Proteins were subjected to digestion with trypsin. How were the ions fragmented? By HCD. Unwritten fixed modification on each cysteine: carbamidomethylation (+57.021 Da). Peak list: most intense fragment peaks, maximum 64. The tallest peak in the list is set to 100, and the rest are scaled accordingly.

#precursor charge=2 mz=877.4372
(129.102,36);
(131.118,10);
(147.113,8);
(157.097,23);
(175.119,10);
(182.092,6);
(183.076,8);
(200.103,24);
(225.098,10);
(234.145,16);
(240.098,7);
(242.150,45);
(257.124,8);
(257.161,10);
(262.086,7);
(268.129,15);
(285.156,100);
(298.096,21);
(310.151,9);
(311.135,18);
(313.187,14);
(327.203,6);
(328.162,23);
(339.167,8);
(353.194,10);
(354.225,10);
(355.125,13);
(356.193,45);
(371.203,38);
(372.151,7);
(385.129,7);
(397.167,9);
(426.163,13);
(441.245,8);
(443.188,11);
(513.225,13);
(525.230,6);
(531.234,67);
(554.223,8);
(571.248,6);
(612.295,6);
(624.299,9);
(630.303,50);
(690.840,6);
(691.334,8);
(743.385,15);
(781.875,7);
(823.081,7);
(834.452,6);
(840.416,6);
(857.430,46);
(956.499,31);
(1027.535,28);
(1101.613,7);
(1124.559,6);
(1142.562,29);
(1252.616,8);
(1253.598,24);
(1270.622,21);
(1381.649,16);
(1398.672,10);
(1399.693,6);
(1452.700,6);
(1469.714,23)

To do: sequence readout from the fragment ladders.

The precursor is at m/z 877.4372, its charge is 2+, and its neutral mass is 1752.860 Da.

We read the y series from the C-terminus, starting from water plus a proton (19.018):
y1 147.113: +128.095 = K
y2 234.145: +87.032 = S
y3 371.203: +137.058 = H
y4 531.234: +160.031 = C(+57.02)
y5 630.303: +99.069 = V
y6 743.385: +113.082 = L/I
y7 857.430: +114.045 = N
y8 956.499: +99.069 = V
y9 1027.535: +71.036 = A
y10 1142.562: +115.027 = D
y11 1270.622: +128.060 = Q
y12 1398.672: +128.050 = Q
y13 1469.714: +71.042 = A
Intact peptide (MH+) less the final y ion: 284.15 = perhaps Q + R (order unknown)

b series, read from the N-terminus, beginning at a proton (1.007):
b(n) 157.097: +156.090 = perhaps R, or G + V (order unknown)
b(n) 285.156: +128.059 = Q
b(n) 356.193: +71.037 = A

Reading, N- to C-terminus: {156.090}QAQQDAVNLVCHSK (unresolved stretches are given as masses). L stands for leucine or isoleucine, which have the same mass.

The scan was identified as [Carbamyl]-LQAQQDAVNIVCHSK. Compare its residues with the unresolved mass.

- [Carbamyl]-L: calculated 156.090, observed 156.090
The peptide's calculated mass is 1752.858 Da.

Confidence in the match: 99%
Matched peaks:
285.156 → b2+
531.234 → y4+
630.303 → y5+
857.430 → y7+
356.193 → b3+
371.203 → y3+
129.102 → a1+
956.499 → y8+
1142.562 → y10+
1027.535 → y9+
200.103 → int. QA
1253.598 → y11-NH3+
328.162 → int. QAQ
1469.714 → y13+
157.097 → b1+
298.096 → int. CH
1270.622 → y11+
1381.649 → y12-NH3+
234.145 → y2+
743.385 → y6+
268.129 → b2-NH3+
513.225 → y4-H2O+
443.188 → int. AQQD
353.194 → y3-H2O+
225.098 → int. HS
1398.672 → y12+
257.161 → a2+
397.167 → int. VCH
691.334 → y12-NH3++
339.167 → b3-NH3+
147.113 → y1+
257.124 → int. QQ
1252.616 → y11-H2O+
385.129 → int. CHS
372.151 → int. QQD
1452.700 → y13-NH3+
327.203 → int. VNI
690.840 → y12-H2O++
612.295 → y5-H2O+